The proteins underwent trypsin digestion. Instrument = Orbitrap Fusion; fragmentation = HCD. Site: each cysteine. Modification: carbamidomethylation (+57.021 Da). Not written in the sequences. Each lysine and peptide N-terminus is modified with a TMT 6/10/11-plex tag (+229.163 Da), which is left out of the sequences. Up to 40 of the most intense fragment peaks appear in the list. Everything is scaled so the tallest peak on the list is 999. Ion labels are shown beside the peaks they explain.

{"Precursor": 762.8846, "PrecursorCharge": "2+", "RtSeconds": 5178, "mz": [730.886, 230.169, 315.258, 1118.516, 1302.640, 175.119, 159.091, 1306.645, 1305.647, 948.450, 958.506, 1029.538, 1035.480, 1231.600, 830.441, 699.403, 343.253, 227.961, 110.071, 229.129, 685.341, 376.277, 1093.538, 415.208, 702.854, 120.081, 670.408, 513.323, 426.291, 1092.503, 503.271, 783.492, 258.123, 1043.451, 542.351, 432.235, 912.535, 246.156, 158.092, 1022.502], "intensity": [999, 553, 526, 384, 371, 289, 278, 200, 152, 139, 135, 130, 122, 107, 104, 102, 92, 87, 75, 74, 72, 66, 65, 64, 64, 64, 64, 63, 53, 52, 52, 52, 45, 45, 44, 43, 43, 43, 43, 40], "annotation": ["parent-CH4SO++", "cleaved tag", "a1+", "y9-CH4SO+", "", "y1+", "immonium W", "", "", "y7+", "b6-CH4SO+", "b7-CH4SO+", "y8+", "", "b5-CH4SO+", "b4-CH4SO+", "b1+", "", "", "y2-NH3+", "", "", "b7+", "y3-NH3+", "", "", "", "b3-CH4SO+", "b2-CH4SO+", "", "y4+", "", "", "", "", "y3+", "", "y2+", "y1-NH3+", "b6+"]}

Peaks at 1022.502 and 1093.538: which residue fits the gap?
Gap: 71.036 | Match: alanine (A) | Residue mass: 71.037

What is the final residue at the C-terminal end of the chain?
That is arginine (R).

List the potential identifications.
IM(ox)SWMQAWAR
Confidence: 99%
Alternatives: nothing close

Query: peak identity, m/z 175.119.
The peak at m/z 175.119 belongs to y1+, i.e. the last residue (R), charge 1+.

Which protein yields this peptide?
Myosin heavy chain, muscle (Mhc, P05661), residues 783 to 792 (not unique: other genes encoding it, 2).